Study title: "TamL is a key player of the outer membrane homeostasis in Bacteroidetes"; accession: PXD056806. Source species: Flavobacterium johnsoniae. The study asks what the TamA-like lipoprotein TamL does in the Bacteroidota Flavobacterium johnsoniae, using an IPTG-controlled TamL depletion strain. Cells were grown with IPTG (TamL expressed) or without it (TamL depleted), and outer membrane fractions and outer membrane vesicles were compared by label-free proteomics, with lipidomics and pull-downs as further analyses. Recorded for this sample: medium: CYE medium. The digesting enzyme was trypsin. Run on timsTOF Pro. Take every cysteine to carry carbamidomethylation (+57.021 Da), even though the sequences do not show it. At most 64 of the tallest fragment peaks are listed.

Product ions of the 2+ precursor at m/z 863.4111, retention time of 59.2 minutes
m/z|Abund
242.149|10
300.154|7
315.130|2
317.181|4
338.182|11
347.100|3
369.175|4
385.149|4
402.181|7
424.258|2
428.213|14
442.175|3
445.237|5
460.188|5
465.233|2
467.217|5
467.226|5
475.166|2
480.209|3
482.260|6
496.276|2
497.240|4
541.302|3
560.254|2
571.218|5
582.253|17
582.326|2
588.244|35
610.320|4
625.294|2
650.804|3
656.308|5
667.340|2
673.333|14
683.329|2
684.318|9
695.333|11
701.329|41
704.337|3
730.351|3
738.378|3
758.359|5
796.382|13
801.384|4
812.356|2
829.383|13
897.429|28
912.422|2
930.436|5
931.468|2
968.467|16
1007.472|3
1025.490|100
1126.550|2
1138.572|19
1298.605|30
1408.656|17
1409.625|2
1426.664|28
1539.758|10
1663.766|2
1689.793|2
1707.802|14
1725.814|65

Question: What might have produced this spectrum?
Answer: GEIQCIGATTLDEYR
Confidence: 99%

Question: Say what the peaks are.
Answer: 242.149 (IQ internal) | 300.154 (b(3)) | 338.182 (y(2)) | 402.181 (IQC internal) | 428.213 (b(4)) | 467.226 (y(3)) | 571.218 (b(5)-NH3) | 582.253 (y(4)) | 588.244 (b(5)) | 673.333 (a(6)) | 695.333 (y(5)) | 701.329 (b(6)) | 796.382 (y(6)) | 812.356 (b(8)-NH3) | 829.383 (b(8)) | 897.429 (y(7)) | 912.422 (b(9)-H2O) | 930.436 (b(9)) | 968.467 (y(8)) | 1007.472 (y(9)-H2O) | 1025.490 (y(9)) | 1126.550 (b(11)-H2O) | 1138.572 (y(10)) | 1298.605 (y(11)) | 1408.656 (y(12)-H2O) | 1409.625 (y(12)-NH3) | 1426.664 (y(12)) | 1539.758 (y(13)) | 1725.814 (p)

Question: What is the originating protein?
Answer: Clp protease ClpC (BKM63_13880, A0A1J7BSE1), residues 337 to 351 (not unique: other genes encoding it, 1).

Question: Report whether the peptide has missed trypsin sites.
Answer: There are none.

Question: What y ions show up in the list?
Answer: y2, y3, y4, y5, y6, y7, y8, y9, y10, y11, y12 and y13.

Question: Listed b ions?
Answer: b3, b4, b5, b6, b8 and b9.